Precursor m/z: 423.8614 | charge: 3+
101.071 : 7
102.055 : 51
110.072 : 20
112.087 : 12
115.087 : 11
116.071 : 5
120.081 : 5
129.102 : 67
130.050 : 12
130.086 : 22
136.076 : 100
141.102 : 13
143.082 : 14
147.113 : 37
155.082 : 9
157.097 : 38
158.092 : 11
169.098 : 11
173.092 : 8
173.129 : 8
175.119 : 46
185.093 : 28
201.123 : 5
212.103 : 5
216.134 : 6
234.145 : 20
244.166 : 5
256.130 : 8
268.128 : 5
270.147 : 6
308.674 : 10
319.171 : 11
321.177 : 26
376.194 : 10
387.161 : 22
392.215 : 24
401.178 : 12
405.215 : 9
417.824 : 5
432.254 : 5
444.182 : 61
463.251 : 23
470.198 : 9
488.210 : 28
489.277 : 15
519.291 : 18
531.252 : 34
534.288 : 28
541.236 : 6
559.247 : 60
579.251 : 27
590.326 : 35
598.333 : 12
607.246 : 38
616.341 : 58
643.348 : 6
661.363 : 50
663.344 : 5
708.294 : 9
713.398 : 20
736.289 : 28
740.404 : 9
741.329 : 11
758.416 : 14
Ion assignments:
147.113 → y1 +K
234.145 → y2 +S
321.177 → y3 +S
392.215 → y4 +A
463.251 → y5 +A
534.288 → y6 +A
387.161 → b3 +RDD
444.182 → b4 +G
607.246 → b5 +Y
736.289 → b6 +E
129.102 → y1-H2O
130.086 → y1-NH3
216.134 → y2-H2O
579.251 → a5
708.294 → a6
102.055 → imm(E)
112.087 → imm(R-NH3)
136.076 → imm(Y)
Interpretation: RDDGYEAAASSK
Match probability: 99%
Alternative assignments: -
Modifications: none
Elemental formula: C51H80N16O22
Precursor error: -0.7 ppm
Bond coverage: 9 of 11
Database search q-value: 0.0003
Protein match: U4/U6.U5 tri-snRNP-associated protein 1 (SART1, O43290)
Taxon: Homo sapiens

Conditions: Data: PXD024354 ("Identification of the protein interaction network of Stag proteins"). Derived from Homo sapiens. Sample conditions: strain: HCT116 RAD21-mAID-mClover OsTIR1; material: chromatin-bound protein immunoprecipitate. The protein sample was treated with trypsin for digestion. Source instrument: Q Exactive. Peaks come from MaxQuant's processed lists, in which most multiply charged fragments are given as 1+.